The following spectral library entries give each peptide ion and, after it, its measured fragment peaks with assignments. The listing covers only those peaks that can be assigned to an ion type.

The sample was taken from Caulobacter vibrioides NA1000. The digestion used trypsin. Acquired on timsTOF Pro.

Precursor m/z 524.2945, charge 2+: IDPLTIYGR
229.115	6	b_2
326.174	6	b_3
395.205	9	y_3
427.219	9	internal DPLT
467.753	5	y_8 2+
508.285	35	y_4
540.300	10	b_5
609.334	99	y_5
704.409	9	y_6-H2O
722.420	34	y_6
801.456	14	y_7-H2O
819.473	100	y_7
Estimated confidence: 99%

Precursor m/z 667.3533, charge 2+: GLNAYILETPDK
285.155	16	b_3
328.197	8	a_4
349.152	13	internal NAY
356.191	29	b_4
359.192	47	y_3
457.266	7	internal ILET
460.239	34	y_4
502.230	15	b_5-NH3
519.257	17	b_5
573.292	3	y_10-H2O 2+
573.789	4	y_10-NH3 2+
589.284	44	y_5
632.342	16	b_6
658.354	8	p-H2O 2+
658.841	8	p-NH3 2+
684.352	6	y_6-H2O
702.368	85	y_6
745.422	5	b_7
797.429	3	y_7-H2O
815.450	100	y_7
960.509	7	y_8-H2O
978.510	65	y_8
1049.553	39	y_9
1146.575	4	y_10-NH3
1163.589	22	y_10
Estimated confidence: 99%